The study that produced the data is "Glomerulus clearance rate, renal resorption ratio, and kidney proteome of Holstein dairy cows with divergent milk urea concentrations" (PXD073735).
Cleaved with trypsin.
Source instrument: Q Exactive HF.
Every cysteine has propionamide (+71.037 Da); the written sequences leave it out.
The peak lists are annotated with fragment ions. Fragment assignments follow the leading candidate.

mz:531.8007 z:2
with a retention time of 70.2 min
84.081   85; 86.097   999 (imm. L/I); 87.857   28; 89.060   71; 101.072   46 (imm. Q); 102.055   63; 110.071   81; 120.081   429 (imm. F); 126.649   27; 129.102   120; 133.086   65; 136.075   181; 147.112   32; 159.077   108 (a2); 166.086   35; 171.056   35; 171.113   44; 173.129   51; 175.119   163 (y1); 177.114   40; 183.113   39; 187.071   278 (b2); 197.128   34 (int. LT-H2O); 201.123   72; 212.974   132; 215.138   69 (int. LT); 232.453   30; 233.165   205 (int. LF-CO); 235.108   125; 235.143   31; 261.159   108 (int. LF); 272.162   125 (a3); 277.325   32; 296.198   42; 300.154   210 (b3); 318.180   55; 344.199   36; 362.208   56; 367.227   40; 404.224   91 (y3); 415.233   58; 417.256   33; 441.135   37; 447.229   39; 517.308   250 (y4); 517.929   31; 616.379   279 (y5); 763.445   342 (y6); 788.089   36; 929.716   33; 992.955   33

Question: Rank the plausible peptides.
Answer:
1) DALFVLTQR, very strong, 99%